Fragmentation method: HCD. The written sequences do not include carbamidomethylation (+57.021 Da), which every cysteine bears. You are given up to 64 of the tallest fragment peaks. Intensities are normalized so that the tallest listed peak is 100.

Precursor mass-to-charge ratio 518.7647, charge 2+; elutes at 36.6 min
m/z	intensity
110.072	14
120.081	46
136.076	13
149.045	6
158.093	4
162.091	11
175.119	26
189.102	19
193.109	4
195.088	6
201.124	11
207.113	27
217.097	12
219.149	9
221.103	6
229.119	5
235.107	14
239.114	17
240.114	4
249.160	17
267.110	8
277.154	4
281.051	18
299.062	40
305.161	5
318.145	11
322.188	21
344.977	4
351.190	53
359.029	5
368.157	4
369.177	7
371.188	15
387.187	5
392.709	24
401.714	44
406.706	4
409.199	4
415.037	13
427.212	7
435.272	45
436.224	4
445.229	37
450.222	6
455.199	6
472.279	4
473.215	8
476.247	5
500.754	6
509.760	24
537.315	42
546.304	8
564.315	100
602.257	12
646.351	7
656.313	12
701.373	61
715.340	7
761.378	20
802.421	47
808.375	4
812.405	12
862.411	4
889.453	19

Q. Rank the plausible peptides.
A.
1) FSTHEIFR 0.99

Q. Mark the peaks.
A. 110.07 is imm(H), 120.08 is imm(F), 158.09 is y1-NH3, 175.12 is y1, 207.11 is a2, 217.10 is b2-H2O, 221.10 is int. TH-H2O, 235.11 is b2, 239.11 is int. TH, 267.11 is int. HE, 305.16 is y2-NH3, 318.15 is b3-H2O, 322.19 is y2, 351.19 is y5^2+, 368.16 is int. THE, 392.71 is y6-H2O^2+, 401.71 is y6^2+, 435.27 is y3, 436.22 is y7-H2O^2+, 445.23 is y7^2+, 473.22 is b4, 509.76 is precursor-H2O^2+, 546.30 is y4-H2O, 564.32 is y4, 602.26 is b5, 701.37 is y5, 715.34 is b6, 802.42 is y6, 862.41 is b7, 889.45 is y7